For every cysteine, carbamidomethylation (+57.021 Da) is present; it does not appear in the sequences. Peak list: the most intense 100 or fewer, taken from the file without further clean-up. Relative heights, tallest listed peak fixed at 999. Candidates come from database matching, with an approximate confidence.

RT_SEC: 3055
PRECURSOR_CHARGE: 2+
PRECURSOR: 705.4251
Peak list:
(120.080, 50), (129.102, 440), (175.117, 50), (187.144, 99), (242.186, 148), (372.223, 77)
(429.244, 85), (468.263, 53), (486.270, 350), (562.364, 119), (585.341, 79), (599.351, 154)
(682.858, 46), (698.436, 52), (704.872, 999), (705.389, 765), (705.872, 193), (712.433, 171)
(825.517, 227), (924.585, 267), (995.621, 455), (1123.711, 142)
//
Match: (+42.01)-MLKAVILIGGPQK
Estimated probability: 0.90
Runners-up: -
Monoisotopic mass: 1408.8476 Da | Share of listed intensity explained: 55% | Source protein: Mannose-1-phosphate guanylyltransferase regulatory subunit alpha (GMPPA, Q96IJ6) | Protein's organism: Homo sapiens | Measured neutral mass: 1408.836 Da | Order not shown by the fragments: M1-L2, P11-K13
Matched peaks: 129.102 (y1-18); 242.186 (LK internal); 372.223 (y3); 429.244 (y4); 468.263 (b4-18); 486.270 (b4); 562.364 (y11(2+)); 585.341 (b5); 599.351 (y6); 712.433 (y7); 825.517 (y8); 924.585 (b8); 995.621 (y10); 1123.711 (y11)

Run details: This one is from Homo sapiens. For digestion, trypsin was used. Fragmented by HCD.